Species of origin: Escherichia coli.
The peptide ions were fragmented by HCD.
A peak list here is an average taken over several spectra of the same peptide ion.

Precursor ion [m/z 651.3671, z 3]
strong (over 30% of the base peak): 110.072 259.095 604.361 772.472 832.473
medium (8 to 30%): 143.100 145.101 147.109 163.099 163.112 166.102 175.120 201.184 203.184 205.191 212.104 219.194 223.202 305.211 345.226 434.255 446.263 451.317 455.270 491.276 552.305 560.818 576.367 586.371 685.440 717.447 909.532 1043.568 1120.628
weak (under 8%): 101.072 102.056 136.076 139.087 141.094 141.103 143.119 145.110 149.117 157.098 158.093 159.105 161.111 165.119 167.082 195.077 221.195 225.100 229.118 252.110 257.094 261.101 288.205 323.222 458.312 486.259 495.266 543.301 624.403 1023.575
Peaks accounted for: 175.120 is y1 | 288.205 is y2 | 345.226 is y3 | 458.312 is y4 | 586.371 is y5 | 685.440 is y6 | 772.472 is y7 | 909.532 is y8 | 455.270 is y8^2 | 1023.575 is y9 | 1120.628 is y10 | 560.818 is y10^2 | 434.255 is b1 | 491.276 is b2 | 604.361 is b3 | 717.447 is b4 | 832.473 is b5 | 1043.568 is b7 | 158.093 is y1-NH3 | 446.263 is y8-H2O^2 | 552.305 is y10-NH3^2 | 576.367 is a3 | 212.104 is internal-PN | 225.100 is internal-HS | 229.118 is internal-ID | 252.110 is internal-NH | 101.072 is Imm-Q | 102.056 is Imm-E | 110.072 is Imm-H | 305.211 is cleaved tag
Potential peptides:
  [+304.2054]-EGLIDPNHSVQIGIR (very high)
Chemical formula: C78[13C]7H142N25[15N]O26
Calculated monoisotopic mass: 1951.0794 Da
Share of listed intensity explained: 61%
Species: Escherichia coli